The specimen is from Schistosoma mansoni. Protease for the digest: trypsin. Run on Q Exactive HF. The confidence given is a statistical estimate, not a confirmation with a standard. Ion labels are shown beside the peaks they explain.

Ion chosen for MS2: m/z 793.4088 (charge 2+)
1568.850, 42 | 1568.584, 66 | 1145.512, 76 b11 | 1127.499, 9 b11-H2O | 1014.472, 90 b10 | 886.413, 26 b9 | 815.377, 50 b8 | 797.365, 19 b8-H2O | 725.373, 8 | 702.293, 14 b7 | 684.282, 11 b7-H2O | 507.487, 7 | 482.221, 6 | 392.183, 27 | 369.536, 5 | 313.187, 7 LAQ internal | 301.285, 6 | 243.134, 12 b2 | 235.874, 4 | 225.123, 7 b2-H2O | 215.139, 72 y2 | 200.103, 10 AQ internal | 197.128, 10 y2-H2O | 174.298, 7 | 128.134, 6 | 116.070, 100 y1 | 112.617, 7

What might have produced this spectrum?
{"ELADSGELAQMLIVP": "near certain"}

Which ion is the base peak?
m/z 116.070, ion y1, the last residue (P), charge 1+.

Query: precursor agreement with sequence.
Theoretical m/z = 793.4107, thus error = -2.4 ppm.

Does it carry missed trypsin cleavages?
Missed sites: 0.